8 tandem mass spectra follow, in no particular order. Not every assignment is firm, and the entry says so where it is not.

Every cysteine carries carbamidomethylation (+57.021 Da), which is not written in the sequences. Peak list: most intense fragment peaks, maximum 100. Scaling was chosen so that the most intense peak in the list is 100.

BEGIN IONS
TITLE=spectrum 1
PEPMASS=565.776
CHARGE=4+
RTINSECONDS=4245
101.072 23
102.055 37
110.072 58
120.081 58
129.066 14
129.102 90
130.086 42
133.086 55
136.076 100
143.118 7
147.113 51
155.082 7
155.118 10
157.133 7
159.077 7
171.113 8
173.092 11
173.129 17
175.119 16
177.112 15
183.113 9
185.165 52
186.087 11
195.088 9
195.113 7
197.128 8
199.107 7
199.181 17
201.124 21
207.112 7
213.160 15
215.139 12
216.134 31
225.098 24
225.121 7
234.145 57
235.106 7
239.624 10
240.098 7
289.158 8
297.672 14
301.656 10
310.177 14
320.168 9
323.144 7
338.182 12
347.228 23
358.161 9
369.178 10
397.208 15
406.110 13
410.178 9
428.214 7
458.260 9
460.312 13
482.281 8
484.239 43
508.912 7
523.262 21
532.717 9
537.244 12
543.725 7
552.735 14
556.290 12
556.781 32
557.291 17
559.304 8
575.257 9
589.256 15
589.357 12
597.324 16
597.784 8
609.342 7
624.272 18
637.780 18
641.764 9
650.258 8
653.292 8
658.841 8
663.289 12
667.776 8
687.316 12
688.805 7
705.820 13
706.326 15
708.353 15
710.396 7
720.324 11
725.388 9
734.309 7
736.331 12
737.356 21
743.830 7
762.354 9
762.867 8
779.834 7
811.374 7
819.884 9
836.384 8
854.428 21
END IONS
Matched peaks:
| m/z | ion |
|---|---|
| 147.11 | y1 +K |
| 234.15 | y2 +S |
| 347.23 | y3 +L |
| 460.31 | y4 +L |
| 589.36 | y5 +E |
| 705.82 | y13^2+ |
| 762.35 | y14^2+ +L |
| 819.88 | y15^2+ +D |
| 687.32 | y19^3+ |
| 201.12 | b2 +IS |
| 338.18 | b3 +H |
| 523.26 | b5 +GQ |
| 737.36 | b7 +VD |
| 369.18 | b7^2+ |
| 552.74 | b10^2+ +LSE[+37.9469] |
| 637.78 | b12^2+ +LG |
| 836.38 | b16^2+ |
| 129.10 | y1-H2O |
| 130.09 | y1-NH3 |
| 216.13 | y2-H2O |
| 653.29 | y12-H2O^2+ |
| 811.37 | y15-NH3^2+ |
| 183.11 | b2-H2O |
| 320.17 | b3-H2O |
| 720.32 | b7-NH3 |
| 543.73 | b10-H2O^2+ |
| 173.13 | a2 |
| 323.14 | HGQ internal |
| 358.16 | DEL internal |
| 410.18 | SHGQ internal |
| 101.07 | Q immonium |
| 102.06 | E immonium |
| 110.07 | H immonium |
| 706.33 | y13^2+ isotope |
Putative peptide: ISHGQVDLSELGPNADELLSK with a calcium ion in place of two protons (+37.947 Da) (unlocalised)
How sure: 0.90
Precursor neutral mass: 2259.075 Da

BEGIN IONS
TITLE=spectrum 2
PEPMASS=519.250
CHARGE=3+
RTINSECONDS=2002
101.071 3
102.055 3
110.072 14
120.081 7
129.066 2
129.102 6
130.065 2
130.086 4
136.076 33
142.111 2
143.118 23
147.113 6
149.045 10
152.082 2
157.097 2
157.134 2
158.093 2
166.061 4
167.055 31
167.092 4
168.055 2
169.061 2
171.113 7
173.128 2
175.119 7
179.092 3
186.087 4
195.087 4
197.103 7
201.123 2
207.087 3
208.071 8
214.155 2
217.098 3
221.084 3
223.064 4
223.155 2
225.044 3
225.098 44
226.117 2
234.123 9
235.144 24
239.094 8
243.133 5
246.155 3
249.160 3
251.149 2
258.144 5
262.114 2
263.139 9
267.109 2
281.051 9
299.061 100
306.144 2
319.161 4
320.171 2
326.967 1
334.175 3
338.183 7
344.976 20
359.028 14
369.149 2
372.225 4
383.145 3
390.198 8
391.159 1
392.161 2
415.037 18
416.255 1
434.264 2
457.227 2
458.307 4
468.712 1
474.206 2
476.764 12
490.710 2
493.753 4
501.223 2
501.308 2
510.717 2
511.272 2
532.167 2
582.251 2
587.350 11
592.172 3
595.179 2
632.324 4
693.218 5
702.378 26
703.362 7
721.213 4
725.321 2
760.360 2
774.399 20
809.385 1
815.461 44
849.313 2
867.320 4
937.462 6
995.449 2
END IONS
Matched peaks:
| m/z | ion |
|---|---|
| 147.11 | y1 +K |
| 372.23 | y3 +PQ |
| 809.39 | y7 |
| 995.45 | y9 +AD |
| 262.11 | b2 +NF |
| 129.10 | y1-H2O |
| 130.09 | y1-NH3 |
| 258.14 | y2-NH3 |
| 582.25 | y11-NH3^2+ |
| 234.12 | a2 |
| 101.07 | Q immonium |
| 110.07 | H immonium |
| 120.08 | F immonium |
Putative peptide: NFIGQADNADHPQK via the M+1 peak
How sure: 0.30
Lower-ranked matches: something else 0.70
Precursor neutral mass: 1554.728 Da (M+1 peak)

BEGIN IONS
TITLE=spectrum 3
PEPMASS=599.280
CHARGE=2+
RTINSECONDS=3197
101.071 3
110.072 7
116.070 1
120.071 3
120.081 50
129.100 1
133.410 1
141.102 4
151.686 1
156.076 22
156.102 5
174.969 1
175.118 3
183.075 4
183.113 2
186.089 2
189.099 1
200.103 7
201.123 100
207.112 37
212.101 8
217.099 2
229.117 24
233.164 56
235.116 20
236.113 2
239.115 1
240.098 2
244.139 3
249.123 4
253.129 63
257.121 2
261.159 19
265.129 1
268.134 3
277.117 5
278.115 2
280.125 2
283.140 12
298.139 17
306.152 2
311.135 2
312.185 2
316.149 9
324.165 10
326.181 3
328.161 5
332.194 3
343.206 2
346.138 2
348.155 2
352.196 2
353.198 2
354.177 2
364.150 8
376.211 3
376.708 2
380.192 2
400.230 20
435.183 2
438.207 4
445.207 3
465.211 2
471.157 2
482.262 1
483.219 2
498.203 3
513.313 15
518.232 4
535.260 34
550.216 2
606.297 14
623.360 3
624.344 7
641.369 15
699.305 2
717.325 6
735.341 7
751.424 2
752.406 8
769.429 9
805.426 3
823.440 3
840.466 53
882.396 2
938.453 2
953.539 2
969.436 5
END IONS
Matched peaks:
| m/z | ion |
|---|---|
| 156.08 | y1 +H |
| 253.13 | y2 +P |
| 324.17 | y3 +A |
| 438.21 | y4 +N |
| 535.26 | y5 +P |
| 268.13 | y5^2+ |
| 606.30 | y6 +A |
| 735.34 | y7 +E |
| 969.44 | y9 +SF |
| 229.12 | b2 +DI |
| 316.15 | b3 +S |
| 235.12 | y2-H2O |
| 518.23 | y5-NH3 |
| 717.33 | y7-H2O |
| 298.14 | b3-H2O |
| 445.21 | b4-H2O |
| 201.12 | a2 |
| 186.09 | NA internal |
| 212.10 | PN internal |
| 249.12 | FE-CO internal |
| 277.12 | FE internal |
| 283.14 | APN internal |
| 346.14 | SFE-H2O internal |
| 348.16 | FEA internal |
| 354.18 | APNA internal |
| 364.15 | SFE internal |
| 380.19 | PNAP internal |
| 435.18 | SFEA internal |
| 110.07 | H immonium |
| 120.08 | F immonium |
Putative peptide: DISFEAPNAPH
How sure: 0.99
Explained intensity: 56% | Precursor neutral mass: 1196.545 Da | Specificity: one end was not made by the enzyme

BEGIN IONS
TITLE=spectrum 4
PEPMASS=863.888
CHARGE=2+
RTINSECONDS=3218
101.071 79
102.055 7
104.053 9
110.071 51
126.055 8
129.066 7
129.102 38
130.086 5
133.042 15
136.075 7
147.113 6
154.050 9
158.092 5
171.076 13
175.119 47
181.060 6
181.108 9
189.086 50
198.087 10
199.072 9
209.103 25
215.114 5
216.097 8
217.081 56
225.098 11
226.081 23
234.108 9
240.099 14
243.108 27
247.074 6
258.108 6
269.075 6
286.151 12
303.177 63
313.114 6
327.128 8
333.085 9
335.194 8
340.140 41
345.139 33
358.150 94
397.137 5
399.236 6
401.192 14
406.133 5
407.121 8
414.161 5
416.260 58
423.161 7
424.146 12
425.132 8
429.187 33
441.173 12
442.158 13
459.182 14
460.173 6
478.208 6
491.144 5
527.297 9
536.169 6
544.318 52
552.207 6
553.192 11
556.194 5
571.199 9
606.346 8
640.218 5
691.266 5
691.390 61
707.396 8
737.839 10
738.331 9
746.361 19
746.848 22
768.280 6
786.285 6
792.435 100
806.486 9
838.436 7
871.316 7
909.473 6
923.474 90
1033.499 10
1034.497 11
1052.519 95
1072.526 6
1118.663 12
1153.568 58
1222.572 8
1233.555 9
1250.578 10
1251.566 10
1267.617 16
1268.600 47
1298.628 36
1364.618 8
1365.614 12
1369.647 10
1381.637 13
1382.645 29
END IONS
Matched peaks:
| m/z | ion |
|---|---|
| 175.12 | y1 +R |
| 303.18 | y2 +Q |
| 416.26 | y3 +I |
| 544.32 | y4 +Q |
| 691.39 | y5 +F |
| 792.44 | y6 +T |
| 923.47 | y7 +M |
| 1052.52 | y8 +E |
| 1153.57 | y9 +T |
| 1268.60 | y10 +N[+0.9840] |
| 1382.65 | y11 +N |
| 217.08 | b2 +SE |
| 345.14 | b3 +Q |
| 459.18 | b4 +N |
| 158.09 | y1-NH3 |
| 286.15 | y2-NH3 |
| 399.24 | y3-NH3 |
| 527.30 | y4-NH3 |
| 1034.50 | y8-H2O |
| 1250.58 | y10-H2O |
| 1251.57 | y10-NH3 |
| 1364.62 | y11-H2O |
| 1365.61 | y11-NH3 |
| 746.85 | y12-H2O^2+ |
| 199.07 | b2-H2O |
| 327.13 | b3-H2O |
| 441.17 | b4-H2O |
| 442.16 | b4-NH3 |
| 556.19 | b5-H2O |
| 786.29 | b7-H2O |
| 189.09 | a2 |
| 215.11 | QN-CO internal |
| 240.10 | EQ-H2O internal |
| 243.11 | QN internal |
| 258.11 | EQ internal |
| 101.07 | Q immonium |
| 102.06 | E immonium |
| 104.05 | M immonium |
Putative peptide: SEQNN[+0.9840]TEMTFQIQR
How sure: 0.98
Explained intensity: 59% | Precursor neutral mass: 1725.761 Da

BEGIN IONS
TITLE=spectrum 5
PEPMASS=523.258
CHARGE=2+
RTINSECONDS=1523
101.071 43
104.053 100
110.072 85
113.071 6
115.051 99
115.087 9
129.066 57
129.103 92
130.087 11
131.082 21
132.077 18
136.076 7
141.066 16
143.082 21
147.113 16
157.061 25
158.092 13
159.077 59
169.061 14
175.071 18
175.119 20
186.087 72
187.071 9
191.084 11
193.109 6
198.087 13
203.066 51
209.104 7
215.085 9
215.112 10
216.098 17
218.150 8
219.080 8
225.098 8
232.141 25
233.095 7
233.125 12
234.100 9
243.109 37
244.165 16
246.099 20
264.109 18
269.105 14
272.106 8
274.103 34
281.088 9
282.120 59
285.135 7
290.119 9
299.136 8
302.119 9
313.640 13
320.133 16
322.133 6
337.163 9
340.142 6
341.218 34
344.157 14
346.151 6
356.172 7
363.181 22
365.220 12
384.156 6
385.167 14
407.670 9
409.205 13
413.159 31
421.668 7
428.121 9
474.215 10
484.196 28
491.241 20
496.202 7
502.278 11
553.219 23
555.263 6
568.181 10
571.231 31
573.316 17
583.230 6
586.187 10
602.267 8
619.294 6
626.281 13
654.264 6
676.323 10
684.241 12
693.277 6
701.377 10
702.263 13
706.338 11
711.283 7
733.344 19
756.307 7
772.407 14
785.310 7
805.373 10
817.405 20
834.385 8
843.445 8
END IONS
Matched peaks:
| m/z | ion |
|---|---|
| 147.11 | y1 +K |
| 218.15 | y2 +A |
| 365.22 | y3 +F |
| 502.28 | y4 +H |
| 573.32 | y5 +A |
| 701.38 | y6 +Q |
| 772.41 | y7 +A |
| 843.45 | y8 +A |
| 203.07 | b2 +SD |
| 274.10 | b3 +A |
| 129.10 | y1-H2O |
| 130.09 | y1-NH3 |
| 175.07 | a2 |
| 101.07 | Q immonium |
| 110.07 | H immonium |
Putative peptide: SDAAQAHFAK
How sure: 0.98
Explained intensity: 23% | Precursor neutral mass: 1044.501 Da | Specificity: one end was not made by the enzyme

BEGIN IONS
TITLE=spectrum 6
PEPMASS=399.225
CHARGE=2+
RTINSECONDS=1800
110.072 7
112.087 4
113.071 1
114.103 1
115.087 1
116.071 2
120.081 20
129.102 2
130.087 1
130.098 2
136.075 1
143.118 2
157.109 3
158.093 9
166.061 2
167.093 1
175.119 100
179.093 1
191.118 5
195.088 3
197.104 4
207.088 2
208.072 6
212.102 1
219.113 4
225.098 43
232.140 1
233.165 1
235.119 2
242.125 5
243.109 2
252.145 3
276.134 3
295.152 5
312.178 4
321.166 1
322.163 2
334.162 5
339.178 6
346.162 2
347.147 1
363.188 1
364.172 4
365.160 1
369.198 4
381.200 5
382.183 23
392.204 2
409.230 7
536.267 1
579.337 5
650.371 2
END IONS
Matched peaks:
| m/z | ion |
|---|---|
| 175.12 | y1 +R |
| 312.18 | y2 +H |
| 409.23 | y3 +P |
| 579.34 | y5 +GI |
| 650.37 | y6 +A |
| 219.11 | b2 +FA |
| 276.13 | b3 +G |
| 157.11 | y1-H2O |
| 158.09 | y1-NH3 |
| 295.15 | y2-NH3 |
| 392.20 | y3-NH3 |
| 191.12 | a2 |
| 235.12 | PH internal |
| 110.07 | H immonium |
| 112.09 | R-NH3 immonium |
| 120.08 | F immonium |
Putative peptide: FAGIPHR
How sure: 0.98
Explained intensity: 55% | Precursor neutral mass: 796.435 Da | Specificity: one end was not made by the enzyme

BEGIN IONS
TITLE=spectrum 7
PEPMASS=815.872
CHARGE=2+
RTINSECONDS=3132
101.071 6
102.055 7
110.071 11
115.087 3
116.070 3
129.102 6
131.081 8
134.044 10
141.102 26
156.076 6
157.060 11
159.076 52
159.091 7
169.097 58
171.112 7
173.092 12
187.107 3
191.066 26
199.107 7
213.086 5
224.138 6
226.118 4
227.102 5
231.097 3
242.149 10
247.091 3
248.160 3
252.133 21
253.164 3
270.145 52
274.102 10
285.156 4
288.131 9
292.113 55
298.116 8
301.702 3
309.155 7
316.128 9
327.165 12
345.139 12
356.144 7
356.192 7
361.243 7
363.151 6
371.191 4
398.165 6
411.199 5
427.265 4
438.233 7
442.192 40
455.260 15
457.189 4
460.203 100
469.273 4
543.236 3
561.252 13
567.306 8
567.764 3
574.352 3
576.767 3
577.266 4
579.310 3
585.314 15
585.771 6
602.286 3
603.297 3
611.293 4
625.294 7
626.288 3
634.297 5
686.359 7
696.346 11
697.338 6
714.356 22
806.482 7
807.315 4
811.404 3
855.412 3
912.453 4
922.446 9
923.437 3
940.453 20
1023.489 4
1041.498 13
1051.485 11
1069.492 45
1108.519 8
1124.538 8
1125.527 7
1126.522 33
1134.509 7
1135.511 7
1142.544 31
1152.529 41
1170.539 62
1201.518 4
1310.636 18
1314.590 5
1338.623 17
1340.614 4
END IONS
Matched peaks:
| m/z | ion |
|---|---|
| 134.04 | y1 +D |
| 191.07 | y2 +G |
| 292.11 | y3 +T |
| 363.15 | y4 +A |
| 460.20 | y5 +P |
| 561.25 | y6 +T |
| 1201.52 | y11 |
| 316.13 | b2 +EW |
| 585.31 | b4 +LR |
| 714.36 | b5 +E |
| 811.40 | b6 +P |
| 940.45 | b7 +E |
| 1069.49 | b8 +E |
| 1170.54 | b9 +T |
| 585.77 | b9^2+ |
| 634.30 | b10^2+ +P |
| 1338.62 | b11 +A |
| 274.10 | y3-H2O |
| 345.14 | y4-H2O |
| 442.19 | y5-H2O |
| 543.24 | y6-H2O |
| 298.12 | b2-H2O |
| 411.20 | b3-H2O |
| 567.31 | b4-H2O |
| 696.35 | b5-H2O |
| 697.34 | b5-NH3 |
| 922.45 | b7-H2O |
| 923.44 | b7-NH3 |
| 1051.49 | b8-H2O |
| 1152.53 | b9-H2O |
| 576.77 | b9-H2O^2+ |
| 577.27 | b9-NH3^2+ |
| 625.29 | b10-H2O^2+ |
| 102.06 | a1 |
| 288.13 | a2 |
| 686.36 | a5 |
| 912.45 | a7 |
| 1041.50 | a8 |
| 1142.54 | a9 |
| 1310.64 | a11 |
| 131.08 | TG-CO internal |
| 141.10 | PA-CO internal |
| 159.08 | TG internal |
| 169.10 | PA internal |
| 171.11 | TP-CO internal |
| 173.09 | AT internal |
| 199.11 | TP internal |
| 213.09 | ET-H2O internal |
| 227.10 | EP internal |
| 231.10 | ET internal |
| 252.13 | TPA-H2O internal |
| 270.15 | TPA internal |
| 327.17 | PATG internal |
| 356.14 | EPE internal |
| 371.19 | TPAT internal |
| 457.19 | PEET internal |
| 159.09 | W immonium |
Putative peptide: EWLREPEETPATGD via the M+1 peak
How sure: 0.99
Explained intensity: 79% | Precursor neutral mass: 1629.729 Da (M+1 peak)

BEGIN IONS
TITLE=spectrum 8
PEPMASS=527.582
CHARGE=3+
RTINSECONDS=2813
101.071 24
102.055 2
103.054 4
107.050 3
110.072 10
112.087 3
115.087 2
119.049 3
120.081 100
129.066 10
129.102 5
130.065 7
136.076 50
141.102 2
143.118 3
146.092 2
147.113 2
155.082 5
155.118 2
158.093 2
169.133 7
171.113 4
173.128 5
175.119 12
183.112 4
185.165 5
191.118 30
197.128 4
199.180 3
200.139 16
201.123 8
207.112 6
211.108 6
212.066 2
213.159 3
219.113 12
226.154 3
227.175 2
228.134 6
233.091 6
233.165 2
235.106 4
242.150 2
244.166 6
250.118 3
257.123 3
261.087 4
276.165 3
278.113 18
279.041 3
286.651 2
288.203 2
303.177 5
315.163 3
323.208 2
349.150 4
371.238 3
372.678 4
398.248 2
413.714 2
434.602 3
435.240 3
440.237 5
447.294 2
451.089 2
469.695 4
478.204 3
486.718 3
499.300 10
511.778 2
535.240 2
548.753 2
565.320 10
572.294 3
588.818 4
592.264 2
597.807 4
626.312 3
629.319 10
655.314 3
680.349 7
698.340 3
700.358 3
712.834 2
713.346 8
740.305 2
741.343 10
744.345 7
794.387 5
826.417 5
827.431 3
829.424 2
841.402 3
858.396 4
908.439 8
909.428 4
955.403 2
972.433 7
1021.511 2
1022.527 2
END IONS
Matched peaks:
| m/z | ion |
|---|---|
| 175.12 | y1 +R |
| 288.20 | y2 +L |
| 435.24 | y3 +M[+15.9949] |
| 572.29 | y4 +H |
| 286.65 | y4^2+ |
| 629.32 | y5 +G |
| 315.16 | y5^2+ |
| 744.35 | y6 +N[+0.9840] |
| 372.68 | y6^2+ |
| 858.40 | y7 +N |
| 972.43 | y8 +N |
| 486.72 | y8^2+ |
| 219.11 | b2 +FA |
| 158.09 | y1-NH3 |
| 371.24 | y3-CH4SO |
| 565.32 | y5-CH4SO |
| 680.35 | y6-CH4SO |
| 794.39 | y7-CH4SO |
| 908.44 | y8-CH4SO |
| 955.40 | y8-NH3 |
| 1021.51 | y9-CH4SO |
| 478.20 | b4-H2O |
| 191.12 | a2 |
| 200.14 | NI-CO internal |
| 207.11 | AY-CO internal |
| 228.13 | NI internal |
| 235.11 | AY internal |
| 250.12 | YN-CO internal |
| 278.11 | YN internal |
| 349.15 | AYN internal |
| 110.07 | H immonium |
| 112.09 | R-NH3 immonium |
| 120.08 | F immonium |
| 136.08 | Y immonium |
Putative peptide: FAYNINNN[+0.9840]GHM[+15.9949]LR
How sure: 0.99
Explained intensity: 58% | Precursor neutral mass: 1579.724 Da

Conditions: Protease: trypsin. The instrument in this experiment was Q Exactive HF; ions were fragmented by HCD.